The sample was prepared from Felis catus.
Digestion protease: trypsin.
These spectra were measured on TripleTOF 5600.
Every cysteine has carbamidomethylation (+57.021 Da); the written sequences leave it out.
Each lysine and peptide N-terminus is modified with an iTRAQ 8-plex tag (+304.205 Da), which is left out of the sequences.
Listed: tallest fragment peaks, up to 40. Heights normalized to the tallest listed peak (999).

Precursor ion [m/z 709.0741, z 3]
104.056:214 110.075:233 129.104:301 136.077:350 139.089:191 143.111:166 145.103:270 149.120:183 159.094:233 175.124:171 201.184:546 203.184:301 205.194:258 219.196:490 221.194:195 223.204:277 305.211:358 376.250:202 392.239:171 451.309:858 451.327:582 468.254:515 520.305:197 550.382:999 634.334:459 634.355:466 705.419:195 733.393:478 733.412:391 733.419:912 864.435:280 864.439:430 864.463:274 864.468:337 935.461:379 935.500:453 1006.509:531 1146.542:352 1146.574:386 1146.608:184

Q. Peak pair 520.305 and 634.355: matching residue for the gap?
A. Measured gap 114.050 versus residue mass 114.043: a match to asparagine (N).

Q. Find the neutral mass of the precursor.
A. The expression (m/z − 1.00728) × 3 evaluates to 2124.200 Da.

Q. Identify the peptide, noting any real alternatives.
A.
* SQNVMAAASIANIVK - 0.99

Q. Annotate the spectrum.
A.
  550.382 y2
  451.327 y1
  634.355 b3
  935.500 b6
  733.412 b4
  1146.574 b9-18
  305.211 tag ion
  864.463 b5
  520.305 b2
  705.419 a4
  392.239 b1

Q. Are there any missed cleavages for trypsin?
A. No.

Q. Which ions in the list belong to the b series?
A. b1, b2, b3, b4, b5 and b6.

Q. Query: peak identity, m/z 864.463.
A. At m/z 864.463: b5, corresponding to the first 5 residues (SQNVM), charge 1+.